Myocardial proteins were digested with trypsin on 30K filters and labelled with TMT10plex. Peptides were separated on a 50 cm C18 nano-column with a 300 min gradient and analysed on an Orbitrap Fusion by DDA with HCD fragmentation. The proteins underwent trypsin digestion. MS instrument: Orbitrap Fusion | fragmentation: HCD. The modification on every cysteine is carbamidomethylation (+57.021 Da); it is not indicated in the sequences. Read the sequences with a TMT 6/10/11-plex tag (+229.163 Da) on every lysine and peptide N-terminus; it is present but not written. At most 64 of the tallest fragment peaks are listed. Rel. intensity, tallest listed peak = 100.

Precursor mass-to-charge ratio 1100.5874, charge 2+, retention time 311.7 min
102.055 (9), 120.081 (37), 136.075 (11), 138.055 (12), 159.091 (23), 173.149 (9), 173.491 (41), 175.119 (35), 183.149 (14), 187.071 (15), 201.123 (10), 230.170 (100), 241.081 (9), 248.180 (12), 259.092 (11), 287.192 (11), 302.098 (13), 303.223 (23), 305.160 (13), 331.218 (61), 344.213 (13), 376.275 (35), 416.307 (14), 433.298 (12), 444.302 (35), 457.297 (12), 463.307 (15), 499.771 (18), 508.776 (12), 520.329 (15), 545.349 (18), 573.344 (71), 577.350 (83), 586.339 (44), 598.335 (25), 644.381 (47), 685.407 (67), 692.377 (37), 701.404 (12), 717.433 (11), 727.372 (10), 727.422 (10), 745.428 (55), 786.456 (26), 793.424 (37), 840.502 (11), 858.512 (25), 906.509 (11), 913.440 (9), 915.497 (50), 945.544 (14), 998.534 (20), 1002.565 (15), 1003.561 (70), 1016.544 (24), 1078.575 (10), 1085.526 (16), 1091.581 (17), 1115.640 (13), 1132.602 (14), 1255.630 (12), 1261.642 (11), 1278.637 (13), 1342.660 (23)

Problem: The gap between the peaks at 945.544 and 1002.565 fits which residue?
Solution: Spacing 57.021 -> glycine (G), residue mass 57.021.

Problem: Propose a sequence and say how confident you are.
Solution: TLEATISGLTAGEEYIFR (very strong, 99%)

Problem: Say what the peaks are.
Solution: intact tag 230.17 | b3 573.34 | b1 331.22 | b5 745.43 | b4 644.38 | immonium F 120.08 | b2 444.30 | y1 175.12 | y4 598.34 | b6 858.51 | a1 303.22 | y12 1342.66 | a3 545.35 | prec-18(2+) 1091.58 | y9 1085.53 | b8 1002.57 | b7 945.54 | a2 416.31 | y2-17 305.16 | b9 1115.64 | y11 1255.63 | b6-18 840.50 | a5 717.43 | immonium Y 136.08 | y5 727.37 | b5-18 727.42 | y7 913.44 | immonium E 102.06

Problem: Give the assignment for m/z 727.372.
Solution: Assignment for m/z 727.372: y5, i.e. the last 5 residues (EYIFR), charge 1+.